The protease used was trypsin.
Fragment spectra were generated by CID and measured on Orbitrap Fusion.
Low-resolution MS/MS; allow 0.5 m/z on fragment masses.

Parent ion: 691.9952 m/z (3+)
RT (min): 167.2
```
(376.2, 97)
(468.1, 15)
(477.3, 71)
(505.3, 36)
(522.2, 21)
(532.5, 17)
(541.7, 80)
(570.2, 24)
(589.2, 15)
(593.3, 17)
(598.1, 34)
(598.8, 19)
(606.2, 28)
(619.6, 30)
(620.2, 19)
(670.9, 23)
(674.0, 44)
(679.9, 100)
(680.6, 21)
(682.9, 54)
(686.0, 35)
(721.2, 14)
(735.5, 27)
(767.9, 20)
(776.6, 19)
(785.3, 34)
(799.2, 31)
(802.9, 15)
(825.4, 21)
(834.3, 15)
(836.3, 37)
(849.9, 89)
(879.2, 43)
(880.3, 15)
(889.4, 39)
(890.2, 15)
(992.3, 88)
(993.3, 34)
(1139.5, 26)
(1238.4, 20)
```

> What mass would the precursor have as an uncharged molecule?
2072.964 Da, from (m/z − 1.00728) × 3.

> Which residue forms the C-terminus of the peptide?
It is lysine (K).

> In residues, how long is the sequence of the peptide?
Number of residues: 15.

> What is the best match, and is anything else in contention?
FMQDPMEIFVDDETK(tmt)
Reliability: 0.99

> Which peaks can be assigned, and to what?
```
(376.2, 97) y1
(468.1, 15) y6 2+
(477.3, 71) y2
(505.3, 36) none
(522.2, 21) b4
(532.5, 17) none
(541.7, 80) y7 2+
(570.2, 24) b9 2+
(589.2, 15) y3-NH3 or y8-H2O 2+
(593.3, 17) none
(598.1, 34) y8 2+
(598.8, 19) none
(606.2, 28) y3
(619.6, 30) b10 2+
(620.2, 19) none
(670.9, 23) none
(674.0, 44) none
(679.9, 100) none
(680.6, 21) none
(682.9, 54) none
(686.0, 35) parent-H2O 3+
(721.2, 14) y4
(735.5, 27) none
(767.9, 20) y11-H2O 2+
(776.6, 19) none
(785.3, 34) none
(799.2, 31) b13 2+
(802.9, 15) none
(825.4, 21) y12-H2O 2+
(834.3, 15) y12 2+
(836.3, 37) y5
(849.9, 89) b14 2+
(879.2, 43) b7
(880.3, 15) b7 isotope
(889.4, 39) none
(890.2, 15) none
(992.3, 88) b8
(993.3, 34) b8 isotope
(1139.5, 26) b9
(1238.4, 20) b10
```